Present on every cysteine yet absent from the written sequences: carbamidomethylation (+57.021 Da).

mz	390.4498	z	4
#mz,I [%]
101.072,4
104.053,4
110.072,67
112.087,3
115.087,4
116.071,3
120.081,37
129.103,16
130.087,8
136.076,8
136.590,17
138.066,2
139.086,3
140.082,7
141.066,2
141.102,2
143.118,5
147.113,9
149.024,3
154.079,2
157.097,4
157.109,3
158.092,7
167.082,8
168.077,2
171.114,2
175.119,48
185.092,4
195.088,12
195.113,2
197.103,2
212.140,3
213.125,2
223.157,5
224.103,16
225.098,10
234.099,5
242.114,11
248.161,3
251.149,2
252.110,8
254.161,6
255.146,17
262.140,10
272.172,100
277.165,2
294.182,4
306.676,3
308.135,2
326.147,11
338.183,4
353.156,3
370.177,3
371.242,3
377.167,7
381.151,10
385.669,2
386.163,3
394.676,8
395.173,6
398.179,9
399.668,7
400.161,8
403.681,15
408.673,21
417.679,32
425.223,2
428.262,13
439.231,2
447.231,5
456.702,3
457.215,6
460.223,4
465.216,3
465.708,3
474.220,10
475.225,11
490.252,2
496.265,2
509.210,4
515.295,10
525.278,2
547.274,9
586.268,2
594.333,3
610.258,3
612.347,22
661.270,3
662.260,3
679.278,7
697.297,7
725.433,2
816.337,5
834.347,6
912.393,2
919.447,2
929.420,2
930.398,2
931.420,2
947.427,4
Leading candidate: HGGEQTSHIPSGVPR (near certain, 99%)
Modified residues: none; Chemical formula: C65H103N23O22; Calculated monoisotopic mass: 1557.7648 Da; Error: +3.4 ppm; Intensity explained: 70%
Fragment matches: 175.119 is y1; 272.172 is y2; 136.590 is y2^2; 371.242 is y3; 428.262 is y4; 515.295 is y5; 612.347 is y6; 306.676 is y6^2; 725.433 is y7; 195.088 is b2; 252.110 is b3; 381.151 is b4; 509.210 is b5; 610.258 is b6; 697.297 is b7; 834.347 is b8; 417.679 is b8^2; 947.427 is b9; 474.220 is b9^2; 157.109 is y1-H2O; 158.092 is y1-NH3; 254.161 is y2-H2O; 255.146 is y2-NH3; 594.333 is y6-H2O; 234.099 is b3-H2O; 679.278 is b7-H2O; 816.337 is b8-H2O; 408.673 is b8-H2O^2; 929.420 is b9-H2O; 930.398 is b9-NH3; 465.216 is b9-H2O^2; 465.708 is b9-NH3^2; 586.268 is b12-NH3^2; 353.156 is a4; 129.103 is internal GV-CO; 157.097 is internal GV; 167.082 is internal PS-H2O; 185.092 is internal PS; 197.103 is internal SH-CO; 223.157 is internal HI-CO; 224.103 is internal PSG-H2O; 225.098 is internal SH; 242.114 is internal PSG; 251.149 is internal HI; 308.135 is internal TSH-H2O; 326.147 is internal TSH; 338.183 is internal SHI; 439.231 is internal TSHI; 101.072 is Imm-Q; 110.072 is Imm-H; 112.087 is Imm-R-NH3

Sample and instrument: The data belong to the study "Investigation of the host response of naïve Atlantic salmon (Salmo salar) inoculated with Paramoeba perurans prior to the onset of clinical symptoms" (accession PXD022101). Derived from Salmo salar. Experimental condition: material: blood serum. Enzymatic digestion was performed using trypsin. For these measurements the instrument was Q Exactive and fragmentation was done by HCD.